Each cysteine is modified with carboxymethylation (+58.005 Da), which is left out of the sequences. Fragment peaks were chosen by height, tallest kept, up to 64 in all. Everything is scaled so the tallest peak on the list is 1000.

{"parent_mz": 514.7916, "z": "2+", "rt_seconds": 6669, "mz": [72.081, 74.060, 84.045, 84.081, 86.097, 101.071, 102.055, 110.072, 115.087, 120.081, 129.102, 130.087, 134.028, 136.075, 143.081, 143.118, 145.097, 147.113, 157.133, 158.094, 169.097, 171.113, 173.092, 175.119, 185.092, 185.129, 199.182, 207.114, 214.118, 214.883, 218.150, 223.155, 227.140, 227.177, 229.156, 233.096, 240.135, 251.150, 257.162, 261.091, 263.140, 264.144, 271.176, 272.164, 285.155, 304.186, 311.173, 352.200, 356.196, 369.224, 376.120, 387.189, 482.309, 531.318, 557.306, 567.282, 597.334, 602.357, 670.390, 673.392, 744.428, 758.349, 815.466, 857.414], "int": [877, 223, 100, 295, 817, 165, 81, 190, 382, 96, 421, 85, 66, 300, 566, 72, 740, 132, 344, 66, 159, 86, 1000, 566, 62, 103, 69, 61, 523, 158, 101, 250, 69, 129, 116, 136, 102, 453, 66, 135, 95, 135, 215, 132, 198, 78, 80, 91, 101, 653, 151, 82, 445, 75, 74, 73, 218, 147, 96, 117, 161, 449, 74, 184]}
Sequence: AAAAAAAALEAK
Probability: 99%
Not ruled out: none in contention
Molecular formula: C44H77N13O15; Calculated mass: 1027.5662 Da; Share of listed intensity explained: 31%; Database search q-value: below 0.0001; Observed mass: 1027.569 Da; Order not fixed by the main ion series: A8-E10
Peaks accounted for: 147.113 (y1), 218.150 (y2), 531.318 (y5), 602.357 (y6), 673.392 (y7), 744.428 (y8), 815.466 (y9), 143.081 (b2), 214.118 (b3), 285.155 (b4), 356.196 (b5), 129.102 (y1-H2O), 130.087 (y1-NH3), 115.087 (a2), 257.162 (a4), 84.045 (imm(E-H2O)), 84.081 (imm(K-NH3)), 86.097 (imm(L/I)), 102.055 (imm(E))
Probably mixed in: TAVCDIPPR, charge 2, m/z 515.26; its peaks: 173.092 (b2), 175.119 (y1), 369.224 (y3), 482.309 (y4), 597.334 (y5), 758.349 (y6)

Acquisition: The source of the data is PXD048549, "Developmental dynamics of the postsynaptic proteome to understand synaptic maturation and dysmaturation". The study covers Callithrix jacchus and Mus musculus. Experimental condition: health: normal; time: adult; extract: postsynaptic density fraction. Digestion enzyme: trypsin. Spectra from Q Exactive HF-X, fragmentation method HCD.